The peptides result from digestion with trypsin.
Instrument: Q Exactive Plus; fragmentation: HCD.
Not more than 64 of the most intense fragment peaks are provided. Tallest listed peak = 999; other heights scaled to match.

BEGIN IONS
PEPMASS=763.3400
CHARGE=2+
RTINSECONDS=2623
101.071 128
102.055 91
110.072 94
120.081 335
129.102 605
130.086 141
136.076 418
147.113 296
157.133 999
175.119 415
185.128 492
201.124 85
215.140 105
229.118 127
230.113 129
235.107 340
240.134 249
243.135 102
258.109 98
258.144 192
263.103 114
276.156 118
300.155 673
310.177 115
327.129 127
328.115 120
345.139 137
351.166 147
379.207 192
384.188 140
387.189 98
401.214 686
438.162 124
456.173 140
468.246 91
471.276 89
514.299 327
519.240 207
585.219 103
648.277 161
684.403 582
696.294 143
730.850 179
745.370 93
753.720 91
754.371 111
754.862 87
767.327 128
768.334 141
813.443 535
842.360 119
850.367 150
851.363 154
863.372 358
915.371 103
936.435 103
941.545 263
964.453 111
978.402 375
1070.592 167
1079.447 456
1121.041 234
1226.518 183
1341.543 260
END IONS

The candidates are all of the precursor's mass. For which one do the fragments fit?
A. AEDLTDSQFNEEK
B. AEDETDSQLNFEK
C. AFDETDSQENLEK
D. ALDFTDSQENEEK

Choice D (ALDFTDSQENEEK). Matched b and y fragment ions: 3 for A, 2 for B, 2 for C and 11 for D.

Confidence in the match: 99%
Peak assignments: 101.071 [imm Q] | 102.055 [imm E] | 120.081 [imm F] | 129.102 [y1-18] | 130.086 [y1-17] | 147.113 [y1] | 157.133 [a2] | 185.128 [b2] | 258.144 [y2-18] | 276.156 [y2] | 300.155 [b3] | 327.129 [internal SQE-18] | 345.139 [internal SQE] | 387.189 [y3-18] | 519.240 [y4] | 648.277 [y5] | 863.372 [y7] | 978.402 [y8] | 1079.447 [y9] | 1226.518 [y10] | 1341.543 [y11]